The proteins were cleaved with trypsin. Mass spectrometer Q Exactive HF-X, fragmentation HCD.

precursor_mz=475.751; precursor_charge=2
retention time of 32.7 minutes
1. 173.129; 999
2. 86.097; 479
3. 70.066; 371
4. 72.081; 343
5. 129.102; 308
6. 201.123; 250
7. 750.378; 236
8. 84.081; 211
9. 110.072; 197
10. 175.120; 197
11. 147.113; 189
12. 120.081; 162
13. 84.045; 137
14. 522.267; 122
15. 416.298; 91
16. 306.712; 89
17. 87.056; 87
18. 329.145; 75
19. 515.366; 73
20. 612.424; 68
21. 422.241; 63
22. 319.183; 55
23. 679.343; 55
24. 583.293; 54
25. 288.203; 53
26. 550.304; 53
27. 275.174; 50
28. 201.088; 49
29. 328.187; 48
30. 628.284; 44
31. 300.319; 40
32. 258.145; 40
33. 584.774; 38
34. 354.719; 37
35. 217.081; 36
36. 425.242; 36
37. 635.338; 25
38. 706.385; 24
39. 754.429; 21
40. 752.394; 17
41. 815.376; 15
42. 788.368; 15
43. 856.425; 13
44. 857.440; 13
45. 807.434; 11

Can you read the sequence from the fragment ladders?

The 2+ precursor at m/z 475.751 corresponds to a neutral mass of 949.487 Da.

Beginning at water plus a proton (19.018), read the y ions from the C-terminus:
y1 147.113: +128.095 = K
y2 275.174: +128.061 = Q
y3 422.241: +147.067 = F
y4 550.304: +128.063 = Q
y5 679.343: +129.039 = E
y6 750.378: +71.035 = A
From: last y ion; to: whole peptide (MH+); difference: 200.12 = possibly L/I + S, or T + V (order not shown)

Reading, N- to C-terminus: {200.12}AEQFQK (unresolved stretches are given as masses).

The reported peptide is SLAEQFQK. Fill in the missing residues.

200.12: SL, 200.116 by calculation
Calculated mass 949.487 Da; observed 949.487 Da.

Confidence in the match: 99%
Peak assignments: y1 (147.113), y2 (275.174), y3 (422.241), y4 (550.304), y5 (679.343), y6 (750.378), b2 (201.123), y1-H2O (129.102), y2-NH3 (258.145), a2 (173.129), internal AE (201.088), internal AEQ (329.145), Imm-E-H2O (84.045), Imm-K-NH3 (84.081), Imm-L/I (86.097), Imm-F (120.081)